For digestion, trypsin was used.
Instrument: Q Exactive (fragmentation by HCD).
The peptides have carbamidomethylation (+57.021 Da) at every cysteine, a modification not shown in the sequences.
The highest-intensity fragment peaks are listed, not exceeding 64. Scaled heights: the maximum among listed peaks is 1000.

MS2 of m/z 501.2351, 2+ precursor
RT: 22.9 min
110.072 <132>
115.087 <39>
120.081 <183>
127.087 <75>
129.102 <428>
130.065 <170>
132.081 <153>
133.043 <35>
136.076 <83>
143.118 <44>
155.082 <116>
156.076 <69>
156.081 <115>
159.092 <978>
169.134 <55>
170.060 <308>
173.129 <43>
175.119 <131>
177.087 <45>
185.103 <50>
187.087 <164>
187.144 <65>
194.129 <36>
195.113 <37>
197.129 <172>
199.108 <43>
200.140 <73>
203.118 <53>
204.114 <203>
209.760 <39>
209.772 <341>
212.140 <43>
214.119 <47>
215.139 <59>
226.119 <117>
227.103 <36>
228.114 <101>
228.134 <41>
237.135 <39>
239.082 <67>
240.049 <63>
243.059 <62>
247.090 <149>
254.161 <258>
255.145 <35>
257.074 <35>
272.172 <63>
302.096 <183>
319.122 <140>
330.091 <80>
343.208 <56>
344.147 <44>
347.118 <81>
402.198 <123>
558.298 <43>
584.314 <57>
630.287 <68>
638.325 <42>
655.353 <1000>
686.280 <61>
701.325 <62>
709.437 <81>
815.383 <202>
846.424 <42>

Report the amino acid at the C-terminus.
It is alanine (A).

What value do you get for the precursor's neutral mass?
1000.456 Da, the result of (m/z minus 1.00728) times 2.

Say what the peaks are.
immonium C(cam)	133.04
immonium W	159.09
y2	177.09
a2	319.12
b2	347.12
y4	402.20
y5	558.30
y6-17	638.33
y6	655.35
y7	815.38

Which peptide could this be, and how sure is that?
WCPRPQSA (prob. 99%)

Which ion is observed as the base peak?
At m/z 655.353 the ion is y6, which denotes the last 6 residues (PRPQSA), charge 1+.

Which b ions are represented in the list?
b2.

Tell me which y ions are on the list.
y2, y4, y5, y6 and y7.

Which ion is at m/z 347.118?
m/z: 347.118 | Ion: b2 | Description: the first 2 residues (WC), charge 1+